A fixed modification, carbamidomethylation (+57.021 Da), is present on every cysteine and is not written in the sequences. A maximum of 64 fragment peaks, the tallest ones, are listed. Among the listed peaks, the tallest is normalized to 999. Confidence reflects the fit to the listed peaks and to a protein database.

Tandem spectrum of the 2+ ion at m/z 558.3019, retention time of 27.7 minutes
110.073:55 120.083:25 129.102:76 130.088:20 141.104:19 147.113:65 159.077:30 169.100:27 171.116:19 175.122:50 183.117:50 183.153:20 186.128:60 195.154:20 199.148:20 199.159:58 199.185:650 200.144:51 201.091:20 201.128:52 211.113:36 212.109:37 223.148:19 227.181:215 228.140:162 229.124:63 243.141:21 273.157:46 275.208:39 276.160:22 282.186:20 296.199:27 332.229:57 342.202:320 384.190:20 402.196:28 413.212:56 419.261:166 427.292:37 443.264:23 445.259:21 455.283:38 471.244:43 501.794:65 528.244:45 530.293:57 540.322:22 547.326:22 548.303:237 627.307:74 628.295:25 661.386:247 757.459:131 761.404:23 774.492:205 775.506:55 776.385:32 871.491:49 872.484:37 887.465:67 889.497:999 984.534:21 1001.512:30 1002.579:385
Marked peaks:
y1 +K: 147.11
y2 +E: 276.16
y3 +H: 413.21
y4 +D: 528.24
y5 +V: 627.31
y7 +LF: 887.47
y8 +N: 1001.51
y1-18: 129.10
y1-17: 130.09
imm. H: 110.07
imm. F: 120.08
Peptide: LNLFVDHEK as its M+1 isotope
ID confidence: good
Lower-ranked matches: none in contention
Modified residues: none; Formula: C51H79N13O15; Theoretical neutral mass: 1113.5819 Da; Bond coverage: 7 of 8; Neutral mass: 1114.589 Da (M+1 peak); Residues whose order the peaks leave open: L3-F4

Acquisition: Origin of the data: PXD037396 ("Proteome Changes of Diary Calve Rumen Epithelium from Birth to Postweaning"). Source organism: Bos taurus. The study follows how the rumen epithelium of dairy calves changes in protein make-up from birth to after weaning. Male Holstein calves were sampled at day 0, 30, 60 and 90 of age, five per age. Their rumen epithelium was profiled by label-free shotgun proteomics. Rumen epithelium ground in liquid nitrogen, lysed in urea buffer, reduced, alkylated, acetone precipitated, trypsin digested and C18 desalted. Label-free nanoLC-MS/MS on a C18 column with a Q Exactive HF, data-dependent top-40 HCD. Conditions of this sample: strain: Holstein; material: rumen epithelium. The peptides come from proteins digested with trypsin. Fragmentation by HCD; spectra measured on Q Exactive HF.